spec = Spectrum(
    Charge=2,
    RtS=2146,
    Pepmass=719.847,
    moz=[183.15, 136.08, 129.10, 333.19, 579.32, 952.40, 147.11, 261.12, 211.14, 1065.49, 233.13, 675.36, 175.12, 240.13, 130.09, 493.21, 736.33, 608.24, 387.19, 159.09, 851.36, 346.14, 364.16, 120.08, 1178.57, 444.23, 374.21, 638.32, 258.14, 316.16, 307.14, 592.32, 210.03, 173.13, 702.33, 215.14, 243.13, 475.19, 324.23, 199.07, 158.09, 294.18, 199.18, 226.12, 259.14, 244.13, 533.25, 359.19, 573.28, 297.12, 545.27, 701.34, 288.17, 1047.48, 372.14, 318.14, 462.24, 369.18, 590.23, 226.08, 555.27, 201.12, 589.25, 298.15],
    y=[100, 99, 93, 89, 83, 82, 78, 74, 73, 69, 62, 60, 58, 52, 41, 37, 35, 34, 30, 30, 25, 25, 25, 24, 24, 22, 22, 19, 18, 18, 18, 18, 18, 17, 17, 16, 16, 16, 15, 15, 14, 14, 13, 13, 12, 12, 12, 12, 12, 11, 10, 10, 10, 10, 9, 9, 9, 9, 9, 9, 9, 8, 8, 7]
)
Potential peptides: {"YPIITDKDEGC[Carbamidomethyl]K": "99%"}
Modifications: carbamidomethylation on C11
Cleavages seen: 11 of 11
From protein: ornithine decarboxylase (TDE_1109, Q73NP3)
Precursor neutral mass: 1437.679 Da
Fragment ions:
  129.10 y1-H2O
  130.09 y1-NH3
  136.08 Imm-Y
  147.11 y1
  183.15 PI-CO internal
  211.14 PI internal
  215.14 IT internal
  233.13 a2
  244.13 DK internal
  261.12 b2
  307.14 y2
  324.23 PII internal
  364.16 y3
  374.21 b3
  475.19 y4-H2O
  493.21 y4
  533.25 y9²⁺
  590.23 y5-H2O
  608.24 y5
  638.32 y11²⁺
  736.33 y6
  851.36 y7
  952.40 y8
  1047.48 y9-H2O
  1065.49 y9
  1178.57 y10

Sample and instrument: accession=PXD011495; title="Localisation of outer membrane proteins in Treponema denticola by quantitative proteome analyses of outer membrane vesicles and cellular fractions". The sample derives from Treponema denticola ATCC 35405. Sample details: strain: ATCC 35405. The digestion used trypsin. For these measurements the instrument was Q Exactive.